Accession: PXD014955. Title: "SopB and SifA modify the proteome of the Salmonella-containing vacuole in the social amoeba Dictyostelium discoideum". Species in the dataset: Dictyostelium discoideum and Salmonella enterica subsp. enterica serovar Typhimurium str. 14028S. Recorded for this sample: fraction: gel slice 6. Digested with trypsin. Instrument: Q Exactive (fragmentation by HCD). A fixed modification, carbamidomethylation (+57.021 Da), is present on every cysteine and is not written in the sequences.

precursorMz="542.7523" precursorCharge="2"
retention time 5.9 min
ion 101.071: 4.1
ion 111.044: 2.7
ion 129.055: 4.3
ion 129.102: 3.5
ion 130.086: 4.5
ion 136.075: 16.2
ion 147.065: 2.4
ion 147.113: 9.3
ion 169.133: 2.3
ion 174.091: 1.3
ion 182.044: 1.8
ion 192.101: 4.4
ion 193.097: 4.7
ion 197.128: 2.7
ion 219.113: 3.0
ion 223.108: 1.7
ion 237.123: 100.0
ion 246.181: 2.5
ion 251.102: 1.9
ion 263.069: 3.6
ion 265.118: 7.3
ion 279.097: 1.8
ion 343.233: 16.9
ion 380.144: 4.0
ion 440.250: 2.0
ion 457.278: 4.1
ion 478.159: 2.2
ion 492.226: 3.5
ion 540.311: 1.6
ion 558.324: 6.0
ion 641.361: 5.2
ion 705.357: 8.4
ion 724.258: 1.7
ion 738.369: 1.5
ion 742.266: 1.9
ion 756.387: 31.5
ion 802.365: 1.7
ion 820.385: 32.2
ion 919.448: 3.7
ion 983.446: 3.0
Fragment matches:
- y1, 147.113
- y2, 246.181
- y3, 343.233
- y4, 457.278
- y5, 558.324
- y6, 705.357
- y7, 820.385
- y8, 983.446
- y8++, 492.226
- b2, 265.118
- b3, 380.144
- b6, 742.266
- y1-H2O, 129.102
- y1-NH3, 130.086
- y4-NH3, 440.250
- y5-H2O, 540.311
- y6-CH4SO, 641.361
- y7-CH4SO, 756.387
- y8-CH4SO, 919.448
- b6-H2O, 724.258
- a2, 237.123
- int(PV-CO), 169.133
- int(PV), 197.128
- int(YD-CO), 251.102
- int(DM[Oxidation]), 263.069
- int(YD), 279.097
- int(DM[Oxidation]TN), 478.159
- Y immonium, 136.075
Best match: TYDM[Oxidation]TNPVK
Confidence: 99%
Competing matches: nothing close
Mods: oxidation on M4
Monoisotopic mass: 1083.4907 Da
Error: -0.6 ppm
Cleavages seen: 8 of 8
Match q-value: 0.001
Protein match: Actin-related protein 3 (arpC, P42528)
Residues: 72-80
Precursor neutral mass: 1083.490 Da